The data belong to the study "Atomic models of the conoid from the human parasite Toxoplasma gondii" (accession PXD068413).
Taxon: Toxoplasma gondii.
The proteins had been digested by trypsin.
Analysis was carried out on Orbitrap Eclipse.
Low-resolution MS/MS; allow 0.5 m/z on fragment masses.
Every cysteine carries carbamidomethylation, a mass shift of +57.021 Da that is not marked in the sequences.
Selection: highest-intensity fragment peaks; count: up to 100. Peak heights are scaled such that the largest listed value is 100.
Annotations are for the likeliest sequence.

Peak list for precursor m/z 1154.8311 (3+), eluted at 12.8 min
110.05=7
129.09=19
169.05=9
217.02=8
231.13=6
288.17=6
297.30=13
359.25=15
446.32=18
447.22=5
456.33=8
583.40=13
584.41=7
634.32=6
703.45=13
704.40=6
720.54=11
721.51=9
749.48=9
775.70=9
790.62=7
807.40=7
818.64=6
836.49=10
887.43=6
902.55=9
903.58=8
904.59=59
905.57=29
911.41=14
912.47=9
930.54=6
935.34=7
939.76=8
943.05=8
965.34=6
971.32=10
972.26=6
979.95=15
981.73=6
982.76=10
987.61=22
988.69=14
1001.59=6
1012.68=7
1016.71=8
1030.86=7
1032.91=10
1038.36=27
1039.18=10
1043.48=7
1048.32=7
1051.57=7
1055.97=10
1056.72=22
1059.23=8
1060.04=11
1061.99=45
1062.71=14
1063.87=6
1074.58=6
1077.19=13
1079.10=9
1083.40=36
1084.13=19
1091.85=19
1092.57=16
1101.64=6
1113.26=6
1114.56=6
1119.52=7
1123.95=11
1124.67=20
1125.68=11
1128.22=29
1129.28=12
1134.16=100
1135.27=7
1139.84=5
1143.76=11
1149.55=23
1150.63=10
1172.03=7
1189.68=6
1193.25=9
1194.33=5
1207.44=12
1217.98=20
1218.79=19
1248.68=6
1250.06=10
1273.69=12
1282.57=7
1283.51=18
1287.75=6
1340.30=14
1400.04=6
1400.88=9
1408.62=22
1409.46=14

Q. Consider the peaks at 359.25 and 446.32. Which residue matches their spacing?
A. The residue matching the gap of 87.07 is serine (S), residue mass 87.03.

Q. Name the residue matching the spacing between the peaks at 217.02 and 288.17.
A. That is a gap of 71.15, so it matches alanine (A) (residue mass 71.04).

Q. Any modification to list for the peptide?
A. Yes, the peptide has oxidation on M22.

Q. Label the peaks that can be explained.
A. 359.25 y3 +PSR, 446.32 y4 +S, 583.40 y5 +H, 720.54 y6 +H, 807.40 y7 +S, 904.59 y8 +P, 1051.57 y9 +M[Oxidation], 943.05 y16++, 1123.95 y19++ +SHH, 217.02 b2 +TD, 288.17 b3 +A, 456.33 b5 +PA, 836.49 b8 +KHD, 965.34 b9 +E, 1056.72 b19++, 887.43 y8-NH3, 1287.75 b12-NH3, 1061.99 b28-H2O+++, 1074.58 a10, 703.45 b7-H2O or y6-NH3, 110.05 imm(H), 447.22 y4 isotope, 905.57 y8 isotope

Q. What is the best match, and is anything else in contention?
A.
1. TDAPAKHDEHDSHHGTNNFYHM[Oxidation]PSHHSPSR | 99%

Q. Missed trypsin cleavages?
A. n = 1; after K6.

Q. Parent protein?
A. Cytochrome C oxidase subunit IIa, putative (TGME49_226590, S8EUP1), residues 133 to 162.

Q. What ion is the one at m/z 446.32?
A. mz=446.32; ion=y4; description=the last 4 residues (SPSR), charge 1+

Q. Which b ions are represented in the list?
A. b2, b3, b5, b8, b9 and b19.